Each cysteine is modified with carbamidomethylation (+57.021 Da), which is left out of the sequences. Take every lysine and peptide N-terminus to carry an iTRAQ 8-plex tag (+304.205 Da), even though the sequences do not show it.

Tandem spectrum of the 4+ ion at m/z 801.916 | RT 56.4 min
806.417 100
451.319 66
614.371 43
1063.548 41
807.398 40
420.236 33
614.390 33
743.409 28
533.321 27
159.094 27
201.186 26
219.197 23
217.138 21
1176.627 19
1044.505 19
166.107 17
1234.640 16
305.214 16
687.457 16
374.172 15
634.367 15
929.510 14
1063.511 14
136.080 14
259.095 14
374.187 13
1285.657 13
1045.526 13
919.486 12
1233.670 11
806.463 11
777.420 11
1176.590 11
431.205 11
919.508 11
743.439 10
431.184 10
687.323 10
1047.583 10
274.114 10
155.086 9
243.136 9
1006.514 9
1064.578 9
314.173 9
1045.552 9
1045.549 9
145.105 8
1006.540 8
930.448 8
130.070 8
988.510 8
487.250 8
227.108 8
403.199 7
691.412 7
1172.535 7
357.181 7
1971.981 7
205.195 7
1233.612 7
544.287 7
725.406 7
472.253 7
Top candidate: DLTGDISGLGPFEIEALQDWEYK, fair or DLTGDISGLGPFELEALQDWEYK, speculative
These differ only by I and L, which have the same mass.
Neutral mass: 3203.635 Da
Annotation, taking the likeliest candidate: {"159.09": "imm W", "374.17": "internal-PFE", "420.24": "b1", "451.32": "y1", "487.25": "internal-PFEI", "533.32": "b2", "614.39": "y2", "634.37": "b3", "725.41": "y3-H2O", "743.41": "y3", "806.42": "b5", "919.51": "b6", "929.51": "y4", "988.51": "b7-H2O", "1006.51": "y14-NH3++", "1006.54": "b7", "1045.55": "b8-H2O", "1063.55": "b8", "1176.63": "b9", "1233.67": "b10", "1285.66": "y7", "1971.98": "y13"}

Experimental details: Sample organism: Arachis hypogaea. Proteomic identification and quantitation of peanut shells under different treatment conditions. Samples were iTRAQ-labelled, pooled into two multiplexed sets, and each set was separated into high-pH reversed-phase fractions analysed by LC-MS/MS. The digest was prepared with trypsin. Data were collected on TripleTOF 5600.